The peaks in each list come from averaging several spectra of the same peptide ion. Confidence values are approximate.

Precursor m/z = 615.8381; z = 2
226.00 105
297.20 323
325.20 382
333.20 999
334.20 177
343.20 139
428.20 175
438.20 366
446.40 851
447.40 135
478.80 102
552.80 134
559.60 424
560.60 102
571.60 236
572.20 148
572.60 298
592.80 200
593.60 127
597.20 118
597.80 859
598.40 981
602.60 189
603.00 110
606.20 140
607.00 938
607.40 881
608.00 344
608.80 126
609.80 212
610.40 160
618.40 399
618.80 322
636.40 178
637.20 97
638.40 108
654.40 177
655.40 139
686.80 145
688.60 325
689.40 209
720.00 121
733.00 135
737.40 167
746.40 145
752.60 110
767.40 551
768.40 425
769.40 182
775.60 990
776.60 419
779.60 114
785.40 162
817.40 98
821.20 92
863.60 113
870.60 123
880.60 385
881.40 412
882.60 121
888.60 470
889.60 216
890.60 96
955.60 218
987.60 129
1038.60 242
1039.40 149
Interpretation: ENVLSEILGTR, 0.99
PTMs: none | Elemental formula: C52H91N15O19 | Monoisotopic mass: 1229.6616 Da | Share of listed intensity explained: 42% | Bond coverage: 8 of 10 | Order not fixed by the main ion series: E1-N2, T10-R11
Fragment ions:
mz,ion
333.20,y3
775.60,y7
607.00,precursor-H2O^2+
446.40,y4
888.60,y8
559.60,y5
776.60,y7 isotope
880.60,b8-H2O
325.20,b3-H2O
688.60,y6
1038.60,b10-H2O
955.60,b9
889.60,y8 isotope
654.40,b6-H2O
785.40,b7
1039.40,b10-H2O isotope
343.20,b3
447.40,y4 isotope
987.60,y9
870.60,y8-H2O or a8
560.60,y5 isotope

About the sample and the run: Species: Danio rerio. Fragmentation was done with CID. Fragment m/z values are accurate only to about 0.5.